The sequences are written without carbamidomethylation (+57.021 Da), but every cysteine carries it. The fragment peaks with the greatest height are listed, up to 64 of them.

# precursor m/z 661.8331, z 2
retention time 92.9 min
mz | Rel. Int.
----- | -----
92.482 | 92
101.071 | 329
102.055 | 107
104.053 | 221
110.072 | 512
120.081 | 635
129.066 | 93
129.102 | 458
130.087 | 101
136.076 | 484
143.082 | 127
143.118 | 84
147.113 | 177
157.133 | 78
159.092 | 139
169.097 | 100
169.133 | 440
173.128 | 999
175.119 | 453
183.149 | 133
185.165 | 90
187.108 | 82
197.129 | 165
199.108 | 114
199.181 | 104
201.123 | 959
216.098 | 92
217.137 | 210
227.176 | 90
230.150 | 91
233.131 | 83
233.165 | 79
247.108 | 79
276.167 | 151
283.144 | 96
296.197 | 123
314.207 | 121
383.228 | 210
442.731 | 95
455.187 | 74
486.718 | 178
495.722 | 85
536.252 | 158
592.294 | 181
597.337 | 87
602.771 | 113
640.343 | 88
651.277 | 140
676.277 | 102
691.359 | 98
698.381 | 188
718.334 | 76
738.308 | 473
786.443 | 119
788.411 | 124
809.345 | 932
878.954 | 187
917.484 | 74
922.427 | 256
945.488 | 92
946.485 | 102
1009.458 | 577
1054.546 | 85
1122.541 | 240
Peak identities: 175.119 is y1 +R; 276.167 is y2 +T; 536.252 is y4 +EM; 651.277 is y5 +D; 738.308 is y6 +S; 809.345 is y7 +A; 922.427 is y8 +L; 1009.458 is y9 +S; 1122.541 is y10 +I; 201.123 is b2 +SI; 314.207 is b3 +I; 296.197 is b3-H2O; 383.228 is b4-H2O; 173.128 is a2; 199.181 is int. II-CO; 227.176 is int. II; 102.055 is Imm-E; 104.053 is Imm-M
Peptide call: SIISLASDEMTR
How sure: secure
Modifications: none
Elemental formula: C54H95N15O21S
Mass error: -2.4 ppm
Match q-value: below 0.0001
Protein's organism: Dicentrarchus labrax

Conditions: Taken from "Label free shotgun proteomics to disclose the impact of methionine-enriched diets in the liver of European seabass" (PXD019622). The sample material stems from Dicentrarchus labrax. Recorded for this sample: material: liver; time: 85 days of feeding. Proteins were digested with trypsin. Spectrometer: Q Exactive.